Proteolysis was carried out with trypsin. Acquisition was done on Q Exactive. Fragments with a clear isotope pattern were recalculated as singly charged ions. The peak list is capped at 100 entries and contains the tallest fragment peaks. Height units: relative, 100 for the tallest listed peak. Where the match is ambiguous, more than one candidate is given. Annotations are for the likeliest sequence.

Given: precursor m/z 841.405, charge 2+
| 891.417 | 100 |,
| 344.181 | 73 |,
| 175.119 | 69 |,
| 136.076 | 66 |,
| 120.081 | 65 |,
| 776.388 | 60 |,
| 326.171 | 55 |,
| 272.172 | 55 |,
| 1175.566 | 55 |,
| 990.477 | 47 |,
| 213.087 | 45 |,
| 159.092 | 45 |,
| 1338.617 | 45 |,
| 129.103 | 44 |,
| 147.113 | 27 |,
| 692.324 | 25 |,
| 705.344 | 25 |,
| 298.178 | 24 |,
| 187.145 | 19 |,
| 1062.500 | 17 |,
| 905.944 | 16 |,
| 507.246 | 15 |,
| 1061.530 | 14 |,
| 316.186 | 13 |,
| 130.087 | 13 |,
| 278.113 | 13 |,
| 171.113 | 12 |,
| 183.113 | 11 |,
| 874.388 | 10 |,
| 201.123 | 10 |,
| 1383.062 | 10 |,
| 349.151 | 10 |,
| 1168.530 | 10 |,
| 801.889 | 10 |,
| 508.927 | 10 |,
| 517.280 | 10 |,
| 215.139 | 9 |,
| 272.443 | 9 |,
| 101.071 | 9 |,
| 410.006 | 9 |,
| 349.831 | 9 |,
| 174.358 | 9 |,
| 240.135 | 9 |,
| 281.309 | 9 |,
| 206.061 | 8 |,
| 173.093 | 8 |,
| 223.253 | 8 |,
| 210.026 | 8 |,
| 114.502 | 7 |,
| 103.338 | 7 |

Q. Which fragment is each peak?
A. 175.119 y1, 517.280 y4, 705.344 y6, 776.388 y7, 891.417 y8, 990.477 y9, 1061.530 y10, 1175.566 y11, 1338.617 y12, 344.181 b3, 507.246 b4, 692.324 b6, 874.388 y8-NH3, 213.087 b2-H2O, 326.171 b3-H2O, 316.186 a3, 171.113 int. AV, 187.145 int. TI-CO, 215.139 int. TI, 278.113 int. YN, 349.151 int. YNA, 136.076 imm Y

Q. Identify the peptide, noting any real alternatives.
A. [+42.0106]-STIYNAVDASTLNDR
Certainty: near certain

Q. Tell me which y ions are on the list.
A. y1, y4, y6, y7, y8, y9, y10, y11 and y12.

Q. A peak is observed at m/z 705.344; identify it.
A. m/z: 705.344 | Ion: y6 | Description: the last 6 residues (STLNDR), charge 1+